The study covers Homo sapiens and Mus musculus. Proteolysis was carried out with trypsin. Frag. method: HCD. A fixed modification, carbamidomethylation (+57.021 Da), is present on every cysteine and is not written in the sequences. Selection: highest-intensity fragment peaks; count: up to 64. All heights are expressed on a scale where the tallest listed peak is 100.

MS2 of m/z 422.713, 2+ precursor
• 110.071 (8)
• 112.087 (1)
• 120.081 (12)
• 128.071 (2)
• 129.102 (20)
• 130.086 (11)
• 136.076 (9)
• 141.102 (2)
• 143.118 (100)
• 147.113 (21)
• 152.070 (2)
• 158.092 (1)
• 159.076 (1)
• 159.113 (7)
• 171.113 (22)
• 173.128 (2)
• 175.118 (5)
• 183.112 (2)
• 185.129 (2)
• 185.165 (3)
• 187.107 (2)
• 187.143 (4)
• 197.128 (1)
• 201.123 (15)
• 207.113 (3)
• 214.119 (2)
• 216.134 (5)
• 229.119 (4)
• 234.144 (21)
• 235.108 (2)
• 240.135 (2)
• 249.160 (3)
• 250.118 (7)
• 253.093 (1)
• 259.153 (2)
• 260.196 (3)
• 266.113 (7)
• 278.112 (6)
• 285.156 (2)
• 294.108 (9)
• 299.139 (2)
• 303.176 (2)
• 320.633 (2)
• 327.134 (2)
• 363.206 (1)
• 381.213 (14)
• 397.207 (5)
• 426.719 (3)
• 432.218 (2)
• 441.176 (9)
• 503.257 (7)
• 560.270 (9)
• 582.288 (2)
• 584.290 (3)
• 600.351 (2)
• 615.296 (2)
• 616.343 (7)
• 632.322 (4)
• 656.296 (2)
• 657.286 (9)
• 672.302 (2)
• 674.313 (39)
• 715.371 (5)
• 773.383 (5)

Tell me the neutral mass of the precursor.
843.411 Da, found by subtracting 1.00728 from the m/z and multiplying the difference by 2.

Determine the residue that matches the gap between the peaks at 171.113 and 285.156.
Subtraction gives 114.043, which matches the residue mass of asparagine (N) (114.043).

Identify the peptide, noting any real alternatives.
AVNQEQR
Confidence: high

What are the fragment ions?
- 175.118: y1
- 303.176: y2
- 432.218: y3
- 560.270: y4
- 674.313: y5
- 773.383: y6
- 171.113: b2
- 285.156: b3
- 158.092: y1-17
- 657.286: y5-17
- 143.118: a2
- 214.119: internal VN
- 112.087: immonium R-17

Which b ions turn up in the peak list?
b2 and b3.

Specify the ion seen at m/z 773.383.
Peak at m/z 773.383, assigned y6: the last 6 residues (VNQEQR), charge 1+.

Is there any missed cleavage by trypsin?
It has none.